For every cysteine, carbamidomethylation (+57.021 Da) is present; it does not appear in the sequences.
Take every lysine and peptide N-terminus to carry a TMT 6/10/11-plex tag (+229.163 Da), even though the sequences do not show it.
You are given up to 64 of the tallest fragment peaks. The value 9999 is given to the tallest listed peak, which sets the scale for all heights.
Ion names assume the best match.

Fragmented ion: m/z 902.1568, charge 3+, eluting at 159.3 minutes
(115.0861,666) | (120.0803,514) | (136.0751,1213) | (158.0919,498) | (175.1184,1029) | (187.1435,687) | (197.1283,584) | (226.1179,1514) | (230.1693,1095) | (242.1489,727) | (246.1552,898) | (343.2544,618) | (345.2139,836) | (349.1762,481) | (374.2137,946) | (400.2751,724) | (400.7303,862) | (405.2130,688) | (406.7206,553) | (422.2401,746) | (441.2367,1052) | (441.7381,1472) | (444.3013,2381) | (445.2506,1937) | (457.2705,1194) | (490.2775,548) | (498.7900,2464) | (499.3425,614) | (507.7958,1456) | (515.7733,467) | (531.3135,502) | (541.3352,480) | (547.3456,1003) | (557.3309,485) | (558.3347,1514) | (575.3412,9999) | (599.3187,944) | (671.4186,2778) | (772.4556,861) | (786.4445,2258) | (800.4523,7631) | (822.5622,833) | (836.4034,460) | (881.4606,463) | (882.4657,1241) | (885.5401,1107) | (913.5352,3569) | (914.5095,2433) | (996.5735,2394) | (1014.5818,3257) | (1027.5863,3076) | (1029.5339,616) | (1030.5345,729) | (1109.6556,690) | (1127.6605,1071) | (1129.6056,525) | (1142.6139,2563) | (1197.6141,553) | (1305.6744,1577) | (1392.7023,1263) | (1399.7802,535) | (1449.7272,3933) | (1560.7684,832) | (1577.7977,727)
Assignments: 136.08 imm. Y; 158.09 y1-NH3; 175.12 y1; 226.12 internal PQ; 230.17 cleaved tag; 242.15 internal QL; 246.16 y2; 343.25 b1; 374.21 y3; 444.30 b2; 445.25 y4; 547.35 a3; 557.33 b3-H2O; 558.33 y5; 575.34 b3; 671.42 y6; 772.46 a5; 786.44 y7; 800.45 b5; 885.54 a6; 913.54 b6; 914.51 y8; 996.57 b7-H2O; 1014.58 b7; 1027.59 y9; 1109.66 b8-H2O; 1127.66 b8; 1142.61 y10; 1305.67 y11; 1392.70 y12; 1399.78 b11; 1449.73 y13; 1560.77 y14-NH3; 1577.80 y14
Match: LTMPQLTLQGSYDLQDLLAQAR
How sure: 0.99
Not ruled out: none in contention
Mods: only the fixed ones | Elemental formula: C116[13C]4H199N30[15N]O37S | Cleavages seen: 20 of 21 | From protein: Angiotensinogen (AGT, A0ABI7XUA2) | Measured neutral mass: 2703.449 Da | Order taken from the database: P4-Q5

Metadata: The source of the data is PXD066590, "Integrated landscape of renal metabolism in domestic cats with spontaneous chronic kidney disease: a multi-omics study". The sample is from Felis catus. Conditions of this sample: material: kidney medulla. Proteins were digested with trypsin. Acquisition was done on Orbitrap Fusion Lumos.